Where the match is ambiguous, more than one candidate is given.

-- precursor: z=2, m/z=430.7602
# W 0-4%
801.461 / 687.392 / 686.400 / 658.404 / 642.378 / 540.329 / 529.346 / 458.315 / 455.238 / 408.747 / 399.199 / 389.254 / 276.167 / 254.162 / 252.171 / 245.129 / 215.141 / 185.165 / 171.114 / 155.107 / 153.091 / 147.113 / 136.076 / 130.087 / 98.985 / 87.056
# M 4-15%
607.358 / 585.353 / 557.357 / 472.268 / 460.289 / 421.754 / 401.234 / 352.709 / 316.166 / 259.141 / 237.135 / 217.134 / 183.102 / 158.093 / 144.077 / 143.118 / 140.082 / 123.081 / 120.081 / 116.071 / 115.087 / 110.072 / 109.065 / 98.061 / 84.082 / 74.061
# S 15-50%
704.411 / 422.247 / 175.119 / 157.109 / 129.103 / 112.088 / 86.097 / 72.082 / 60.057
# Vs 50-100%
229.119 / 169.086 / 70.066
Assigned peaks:
- 175.119: y(1)+
- 276.167: y(2)+
- 389.254: y(3)+
- 460.289: y(4)+
- 607.358: y(5)+
- 704.411: y(6)+
- 352.709: y(6)++
- 254.162: b(2)+
- 401.234: b(3)+
- 472.268: b(4)+
- 585.353: b(5)+
- 686.400: b(6)+
- 157.109: y(1)-H2O+
- 158.093: y(1)-NH3+
- 259.141: y(2)-NH3+
- 237.135: b(2)-NH3+
- 455.238: b(4)-NH3+
- 557.357: a(5)+
- 658.404: a(6)+
- 421.754: prec-H2O++
- 422.247: prec-NH3++
- 316.166: int PFA
- 70.066: imm(P)
- 74.061: imm(T)
- 86.097: imm(L/I)
- 112.088: imm(R-NH3)
- 120.081: imm(F)
Best candidate: RPFAITR (confidence 0.99)
Calculated monoisotopic mass: 859.5028 Da
Intensity explained: 49%
Source protein: RND efflux system, outer membrane factor lipoprotein (ttgC, A0A0K2G6B8)

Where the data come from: The sample was prepared from Nitrospira moscoviensis. Recorded for this sample: strain: M-1; genome: NZ_CP011801.1; material: cells; medium: NOB mineral salts medium with nitrite; setting: membrane bioreactor, steady state; extract: membrane protein fraction (DDM solubilised). The protease used was trypsin. The instrument in this experiment was Q Exactive.